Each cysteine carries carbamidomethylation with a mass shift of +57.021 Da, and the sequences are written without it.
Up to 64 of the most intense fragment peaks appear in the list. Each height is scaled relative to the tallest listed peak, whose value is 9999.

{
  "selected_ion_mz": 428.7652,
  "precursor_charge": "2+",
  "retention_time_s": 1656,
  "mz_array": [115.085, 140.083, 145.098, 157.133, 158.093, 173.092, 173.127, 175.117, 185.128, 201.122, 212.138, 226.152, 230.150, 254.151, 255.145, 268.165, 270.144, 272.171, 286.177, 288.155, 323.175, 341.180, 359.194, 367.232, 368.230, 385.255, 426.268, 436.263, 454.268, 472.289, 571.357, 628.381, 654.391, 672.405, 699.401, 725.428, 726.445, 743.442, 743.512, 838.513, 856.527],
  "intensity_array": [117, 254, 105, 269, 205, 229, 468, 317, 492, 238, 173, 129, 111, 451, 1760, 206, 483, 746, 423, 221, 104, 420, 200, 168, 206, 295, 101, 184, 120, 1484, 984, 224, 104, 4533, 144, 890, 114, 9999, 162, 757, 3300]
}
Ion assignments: 157.13 (a2), 158.09 (y1-NH3), 173.13 (internal SL-CO), 175.12 (y1), 185.13 (b2), 201.12 (internal SL), 254.15 (b3-H2O), 255.15 (y2-NH3), 272.17 (y2), 367.23 (b4-H2O), 472.29 (y4), 654.39 (y6-H2O), 672.41 (y6), 725.43 (y7-H2O), 743.44 (y7), 856.53 (precursor)
Sequence: LASLLSPR
Reliability: fairly confident
Modified residues: none; Elemental formula: C38H69N11O11; Precursor error: -2.3 ppm; Matched intensity: 80%; Bonds covered: 5 of 7; Neutral mass: 855.516 Da

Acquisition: Proteolytic enzyme: trypsin. The mass spectrometer was TripleTOF 5600.